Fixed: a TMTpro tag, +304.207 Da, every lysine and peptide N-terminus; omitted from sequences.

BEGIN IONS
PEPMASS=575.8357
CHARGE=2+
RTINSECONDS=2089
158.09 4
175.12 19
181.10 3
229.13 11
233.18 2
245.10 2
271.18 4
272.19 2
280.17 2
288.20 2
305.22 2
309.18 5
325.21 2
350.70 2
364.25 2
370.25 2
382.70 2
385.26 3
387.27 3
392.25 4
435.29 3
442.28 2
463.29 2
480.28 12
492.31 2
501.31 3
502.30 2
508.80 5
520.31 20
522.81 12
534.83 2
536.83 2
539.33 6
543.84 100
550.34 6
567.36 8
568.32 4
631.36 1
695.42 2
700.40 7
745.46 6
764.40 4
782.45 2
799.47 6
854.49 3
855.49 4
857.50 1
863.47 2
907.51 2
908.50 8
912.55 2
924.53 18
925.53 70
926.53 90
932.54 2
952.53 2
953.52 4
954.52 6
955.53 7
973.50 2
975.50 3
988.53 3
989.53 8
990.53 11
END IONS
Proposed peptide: SQPM[Oxidation]VLR
Assignment confidence: strong, 90%
Calculated monoisotopic mass: 1149.6501 Da
Share of listed intensity explained: 36%
Bond coverage: 5 of 6
Protein match: Ras/Rap GTPase-activating protein SynGAP (Syngap1, F6SEU4)
Protein positions: 743-749
Neutral mass: 1149.657 Da
Annotation: 158.09 y_1-17 | 175.12 y_1 | 271.18 y_2-17 | 288.20 y_2 | 305.22 cleaved tag | 364.25 a_1 | 370.25 y_3-17 | 387.27 y_3 | 392.25 b_1 | 492.31 a_2 | 502.30 b_2-18 | 520.31 b_2 | 543.84 precursor-64^2+ | 567.36 y_5-64 | 631.36 y_5 | 695.42 y_6-64 | 700.40 b_4-64 | 764.40 b_4 | 799.47 b_5-64 | 863.47 b_5 | 912.55 b_6-64

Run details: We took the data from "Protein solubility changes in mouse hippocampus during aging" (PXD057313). Species: Mus musculus. Experimental condition: run type: fraction series; material: hippocampus; fraction: 34. Protein digestion was performed with trypsin. Instrument: Orbitrap Exploris 480; fragmentation: HCD.